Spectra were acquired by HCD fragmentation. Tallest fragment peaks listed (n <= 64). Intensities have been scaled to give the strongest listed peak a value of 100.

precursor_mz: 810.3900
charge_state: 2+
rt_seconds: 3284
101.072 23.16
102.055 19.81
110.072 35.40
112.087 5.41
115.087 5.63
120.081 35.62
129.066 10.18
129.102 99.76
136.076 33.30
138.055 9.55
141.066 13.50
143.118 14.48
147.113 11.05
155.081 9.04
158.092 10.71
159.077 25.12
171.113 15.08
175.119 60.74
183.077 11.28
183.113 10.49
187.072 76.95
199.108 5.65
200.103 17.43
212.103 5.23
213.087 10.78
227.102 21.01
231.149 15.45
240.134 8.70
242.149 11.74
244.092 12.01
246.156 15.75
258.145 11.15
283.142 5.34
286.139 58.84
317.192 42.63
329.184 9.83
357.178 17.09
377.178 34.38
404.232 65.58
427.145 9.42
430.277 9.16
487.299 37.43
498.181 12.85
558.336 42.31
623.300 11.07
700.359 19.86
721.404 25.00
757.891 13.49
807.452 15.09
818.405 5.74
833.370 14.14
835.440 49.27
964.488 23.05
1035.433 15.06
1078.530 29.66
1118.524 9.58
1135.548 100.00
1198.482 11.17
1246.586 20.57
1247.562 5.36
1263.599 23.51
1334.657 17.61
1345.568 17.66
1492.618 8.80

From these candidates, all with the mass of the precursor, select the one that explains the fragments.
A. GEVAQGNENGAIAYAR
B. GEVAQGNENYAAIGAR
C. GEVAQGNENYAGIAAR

Final answer: C, GEVAQGNENYAGIAAR. Ion types: b and y; matched: 12 for A, 14 for B and 16 for C.

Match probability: 99%
Peak labels: imm. Q at 101.072, imm. E at 102.055, imm. R-NH3 at 112.087, internal AG at 129.066, imm. Y at 136.076, internal VA-CO at 143.118, y1-NH3 at 158.092, a2 at 159.077, internal VA at 171.113, y1 at 175.119, b2 at 187.072, internal AQ at 200.103, internal AGI at 242.149, internal NE at 244.092, y2 at 246.156, a3 at 258.145, b3 at 286.139, y3 at 317.192, a4 at 329.184, b4 at 357.178, y4 at 430.277, y5 at 487.299, y6 at 558.336, y12-H2O²⁺ at 623.300, y7 at 721.404, y8-NH3 at 818.405, y8 at 835.440, y9 at 964.488, y10 at 1078.530, y11-NH3 at 1118.524, y11 at 1135.548, y12-NH3 at 1246.586, y12 at 1263.599, y13 at 1334.657